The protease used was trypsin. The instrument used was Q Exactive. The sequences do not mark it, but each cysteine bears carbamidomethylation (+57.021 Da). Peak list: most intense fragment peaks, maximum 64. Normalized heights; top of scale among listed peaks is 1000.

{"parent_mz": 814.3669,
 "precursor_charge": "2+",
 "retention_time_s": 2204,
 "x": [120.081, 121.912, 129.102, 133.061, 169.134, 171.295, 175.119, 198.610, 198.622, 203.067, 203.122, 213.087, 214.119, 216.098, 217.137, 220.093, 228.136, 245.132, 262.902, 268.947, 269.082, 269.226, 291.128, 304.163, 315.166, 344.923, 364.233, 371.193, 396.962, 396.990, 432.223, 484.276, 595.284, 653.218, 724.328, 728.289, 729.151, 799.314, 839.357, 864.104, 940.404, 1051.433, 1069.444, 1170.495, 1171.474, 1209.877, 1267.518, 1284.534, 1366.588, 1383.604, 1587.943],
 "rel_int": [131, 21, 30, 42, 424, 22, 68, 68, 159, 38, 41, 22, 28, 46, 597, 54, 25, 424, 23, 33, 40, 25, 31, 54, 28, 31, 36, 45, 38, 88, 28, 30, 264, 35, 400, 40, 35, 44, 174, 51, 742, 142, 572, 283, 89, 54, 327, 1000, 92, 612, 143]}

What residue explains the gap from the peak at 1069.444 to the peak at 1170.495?
The gap comes to 101.051. The residue that fits is threonine (T), residue mass 101.048.

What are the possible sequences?
IMVNTETN(deam)EYQER (99%)

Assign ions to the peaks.
y1 at 175.119; VN internal at 214.119; NT internal at 216.098; a2 at 217.137; b2 at 245.132; y2 at 304.163; VNT internal at 315.166; y3 at 432.223; y4 at 595.284; y5 at 724.328; y6 at 839.357; y7 at 940.404; y8-18 at 1051.433; y8 at 1069.444; y9 at 1170.495; y10-17 at 1267.518; y10 at 1284.534; y11-17 at 1366.588; y11 at 1383.604

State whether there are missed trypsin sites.
It has none.